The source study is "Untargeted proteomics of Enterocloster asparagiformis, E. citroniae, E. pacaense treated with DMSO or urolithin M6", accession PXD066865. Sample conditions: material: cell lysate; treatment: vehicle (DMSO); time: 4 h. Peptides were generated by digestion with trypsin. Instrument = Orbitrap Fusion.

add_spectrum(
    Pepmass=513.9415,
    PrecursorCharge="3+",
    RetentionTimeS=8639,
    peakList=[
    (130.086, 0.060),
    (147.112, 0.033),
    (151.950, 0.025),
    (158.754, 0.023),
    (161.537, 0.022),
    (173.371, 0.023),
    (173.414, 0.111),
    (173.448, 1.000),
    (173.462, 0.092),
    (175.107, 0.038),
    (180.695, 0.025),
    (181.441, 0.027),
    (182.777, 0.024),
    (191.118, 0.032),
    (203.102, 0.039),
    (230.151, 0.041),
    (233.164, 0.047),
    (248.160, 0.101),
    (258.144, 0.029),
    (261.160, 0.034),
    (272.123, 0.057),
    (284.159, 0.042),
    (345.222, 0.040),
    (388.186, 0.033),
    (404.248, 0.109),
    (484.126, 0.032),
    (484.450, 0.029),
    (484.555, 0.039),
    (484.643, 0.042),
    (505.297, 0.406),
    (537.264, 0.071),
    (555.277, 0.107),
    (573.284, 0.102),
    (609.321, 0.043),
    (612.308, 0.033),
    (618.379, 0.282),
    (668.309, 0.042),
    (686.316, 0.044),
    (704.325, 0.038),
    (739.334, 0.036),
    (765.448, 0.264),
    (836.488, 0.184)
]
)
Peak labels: {"130.086": "y1-17", "147.112": "y1", "175.107": "a2", "203.102": "b2", "230.151": "y2-18", "233.164": "internal-FL-28", "248.160": "y2", "258.144": "internal-TGV", "261.160": "internal-FL", "272.123": "internal-AEA", "284.159": "b3-18", "404.248": "y4", "505.297": "y5", "555.277": "b6-18", "573.284": "b6", "618.379": "y6", "686.316": "b7-18", "704.325": "b7", "765.448": "y7", "836.488": "y8"}
Top hit: TTVAEAMAFLTGVTK
Match confidence: 0.99
PTMs: none | Calculated mass: 1538.8014 Da | Bond coverage: 9 of 14 | Species: [Clostridium] asparagiforme | Observed mass: 1538.803 Da